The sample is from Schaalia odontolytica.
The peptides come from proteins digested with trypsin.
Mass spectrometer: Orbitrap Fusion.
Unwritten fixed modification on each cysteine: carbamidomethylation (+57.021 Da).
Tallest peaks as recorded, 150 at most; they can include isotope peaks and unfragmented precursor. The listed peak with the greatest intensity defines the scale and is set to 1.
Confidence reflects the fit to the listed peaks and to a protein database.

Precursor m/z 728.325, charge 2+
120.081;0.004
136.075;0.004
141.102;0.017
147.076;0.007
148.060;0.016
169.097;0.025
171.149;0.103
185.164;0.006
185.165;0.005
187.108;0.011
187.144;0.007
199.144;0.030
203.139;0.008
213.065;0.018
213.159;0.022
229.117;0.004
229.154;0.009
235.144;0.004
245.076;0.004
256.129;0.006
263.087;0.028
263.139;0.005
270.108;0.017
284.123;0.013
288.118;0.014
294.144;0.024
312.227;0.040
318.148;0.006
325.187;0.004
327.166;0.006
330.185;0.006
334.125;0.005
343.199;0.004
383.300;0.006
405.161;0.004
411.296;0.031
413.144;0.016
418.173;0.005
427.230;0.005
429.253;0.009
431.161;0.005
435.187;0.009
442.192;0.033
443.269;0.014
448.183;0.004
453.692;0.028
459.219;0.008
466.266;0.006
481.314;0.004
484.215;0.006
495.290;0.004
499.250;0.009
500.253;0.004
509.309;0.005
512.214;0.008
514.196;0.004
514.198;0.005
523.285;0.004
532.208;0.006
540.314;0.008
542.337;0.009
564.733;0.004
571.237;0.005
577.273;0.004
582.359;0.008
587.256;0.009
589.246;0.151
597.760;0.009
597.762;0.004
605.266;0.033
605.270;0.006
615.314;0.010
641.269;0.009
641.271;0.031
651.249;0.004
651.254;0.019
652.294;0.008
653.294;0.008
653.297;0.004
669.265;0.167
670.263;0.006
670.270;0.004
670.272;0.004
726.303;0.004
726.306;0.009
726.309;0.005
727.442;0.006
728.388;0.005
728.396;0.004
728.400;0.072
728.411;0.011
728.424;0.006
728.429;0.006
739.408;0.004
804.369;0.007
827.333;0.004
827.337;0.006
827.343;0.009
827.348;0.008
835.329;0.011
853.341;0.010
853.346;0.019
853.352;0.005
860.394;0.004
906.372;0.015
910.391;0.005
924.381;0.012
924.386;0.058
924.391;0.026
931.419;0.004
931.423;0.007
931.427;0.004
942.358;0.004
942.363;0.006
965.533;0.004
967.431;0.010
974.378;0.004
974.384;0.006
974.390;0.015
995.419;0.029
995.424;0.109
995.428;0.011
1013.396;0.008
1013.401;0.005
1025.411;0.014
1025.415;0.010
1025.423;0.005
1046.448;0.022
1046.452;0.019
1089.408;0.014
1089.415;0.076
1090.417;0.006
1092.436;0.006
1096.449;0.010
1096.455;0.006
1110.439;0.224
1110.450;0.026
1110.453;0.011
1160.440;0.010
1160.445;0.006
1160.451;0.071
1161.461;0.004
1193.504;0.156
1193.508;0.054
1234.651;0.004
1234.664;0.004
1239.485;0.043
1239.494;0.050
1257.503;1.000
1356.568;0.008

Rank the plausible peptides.
VVPADM(ox)THPSAADE
Confidence in the match: 0.98

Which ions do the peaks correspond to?
1257.503,y12
669.265,internal PADM(ox)TH
1193.504,y12-CH4SO
589.246,y6
171.149,a2
1089.415,y10
1160.451,y11
1239.494,y12-H2O
442.192,internal PSAAD
199.144,b2
263.087,y2
169.097,internal PA
141.102,internal PA-CO
148.060,y1
974.390,y9
284.123,internal PAD
1025.415,y10-CH4SO
827.348,y8
1356.568,y13
327.166,internal PSAA
670.263,internal PADM(ox)TH M+1
256.129,internal PSA
1090.417,y10 M+1
532.208,internal PADM(ox)T
1096.455,y11-CH4SO
334.125,y3
571.237,y6-H2O
910.391,y9-CH4SO
431.161,internal PADM(ox)
405.161,y4
670.272,internal PADM(ox)TH M+1
726.303,y7
670.270,internal PADM(ox)TH M+1
1161.461,y11 M+1
245.076,y2-H2O

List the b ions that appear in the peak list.
b2.

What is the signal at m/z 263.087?
m/z 263.087 is identified as y2, representing the last 2 residues (DE), charge 1+.

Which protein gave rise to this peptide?
Fumarate hydratase class II (fumC-1, A0A2X0U660), residues 456 to 469; the same sequence is also encoded elsewhere (other genes: 1).